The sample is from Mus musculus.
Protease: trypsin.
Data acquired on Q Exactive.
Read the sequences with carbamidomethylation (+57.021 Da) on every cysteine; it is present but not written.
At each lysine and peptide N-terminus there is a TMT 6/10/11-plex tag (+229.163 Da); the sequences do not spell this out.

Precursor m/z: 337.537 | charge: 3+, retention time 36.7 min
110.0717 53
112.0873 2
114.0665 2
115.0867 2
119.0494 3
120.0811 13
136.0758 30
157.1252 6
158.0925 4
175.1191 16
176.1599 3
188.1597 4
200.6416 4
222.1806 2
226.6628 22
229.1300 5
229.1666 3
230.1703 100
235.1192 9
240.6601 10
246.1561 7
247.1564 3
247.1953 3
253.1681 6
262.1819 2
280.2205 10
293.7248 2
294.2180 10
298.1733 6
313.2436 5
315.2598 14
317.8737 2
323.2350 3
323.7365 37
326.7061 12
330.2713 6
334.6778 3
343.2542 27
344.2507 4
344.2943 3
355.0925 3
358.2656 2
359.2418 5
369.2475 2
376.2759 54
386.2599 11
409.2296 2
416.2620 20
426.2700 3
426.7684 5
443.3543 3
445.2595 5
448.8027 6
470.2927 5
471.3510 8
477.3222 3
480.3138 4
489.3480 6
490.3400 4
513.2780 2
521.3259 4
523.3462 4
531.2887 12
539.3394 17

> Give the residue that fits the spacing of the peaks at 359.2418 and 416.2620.
Peak-to-peak difference 57.0202; matches glycine (G), residue mass 57.0215.

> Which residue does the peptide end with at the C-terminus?
Arginine, i.e. R.

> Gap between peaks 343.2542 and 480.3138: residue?
The peaks are 137.0596 apart, matching histidine (H) with residue mass 137.0589.

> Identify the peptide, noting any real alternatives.
  IHDGLAR: 99%

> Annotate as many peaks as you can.
y1 (175.1191); y2 (246.1561); y3 (359.2418); y4 (416.2620); y5 (531.2887); y6^2+ (334.6778); b1 (343.2542); b2 (480.3138); b2^2+ (240.6601); b3^2+ (298.1733); y1-17 (158.0925); y2-17 (229.1300); y5-18 (513.2780); a1 (315.2598); immonium H (110.0717); immonium R-17 (112.0873); cleaved tag (230.1703)

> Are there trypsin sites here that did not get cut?
No, none.